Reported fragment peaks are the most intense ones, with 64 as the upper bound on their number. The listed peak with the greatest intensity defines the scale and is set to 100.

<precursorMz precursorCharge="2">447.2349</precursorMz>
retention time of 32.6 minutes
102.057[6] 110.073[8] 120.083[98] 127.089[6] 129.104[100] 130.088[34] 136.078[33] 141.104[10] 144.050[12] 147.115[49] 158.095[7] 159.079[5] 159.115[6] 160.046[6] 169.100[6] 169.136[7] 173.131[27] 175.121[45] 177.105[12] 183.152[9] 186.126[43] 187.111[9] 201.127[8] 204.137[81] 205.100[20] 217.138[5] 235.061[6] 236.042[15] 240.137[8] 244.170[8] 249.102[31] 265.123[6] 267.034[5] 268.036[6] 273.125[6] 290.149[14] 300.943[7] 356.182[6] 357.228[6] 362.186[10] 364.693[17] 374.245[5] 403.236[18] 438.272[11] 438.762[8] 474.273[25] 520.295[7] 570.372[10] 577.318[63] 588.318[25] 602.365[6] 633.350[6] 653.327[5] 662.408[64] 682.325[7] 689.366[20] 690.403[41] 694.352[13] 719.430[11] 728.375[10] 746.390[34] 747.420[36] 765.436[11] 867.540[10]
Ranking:
#1 FGTNAIDR | 99%
Formula: C38H60N12O13
Theoretical neutral mass: 892.4403 Da
Mass error: +16.7 ppm
Share of listed intensity explained: 28%
Cleavages seen: 7 of 7
From protein: VOC family protein (RAK27_09740, A0AAW9JZM9)
Protein positions: 72-79
Precursor neutral mass: 892.455 Da
Order taken from the database: none
Peaks accounted for: {"120.083": "imm. F", "158.095": "y1-NH3", "175.121": "y1", "177.105": "a2", "205.100": "b2", "273.125": "y2-NH3", "290.149": "y2", "364.693": "y7-H2O++", "403.236": "y3", "474.273": "y4", "588.318": "y5", "689.366": "y6", "728.375": "y7-H2O", "746.390": "y7"}
Another precursor seems to contribute: RSIYGLGK/2 at m/z 447.27, with y1 147.115, y2 204.137, b3 357.228, y4 374.245, b4 520.295, b5 577.318, b6 690.403, b7 747.420

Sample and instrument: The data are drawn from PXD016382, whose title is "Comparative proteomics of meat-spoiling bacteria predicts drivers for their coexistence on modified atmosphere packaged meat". Experimental condition: material: bacterial cells; medium: meat simulation medium; time: exponential growth phase. Digestion was done with trypsin. Spectra from Q Exactive HF-X, fragmentation method HCD.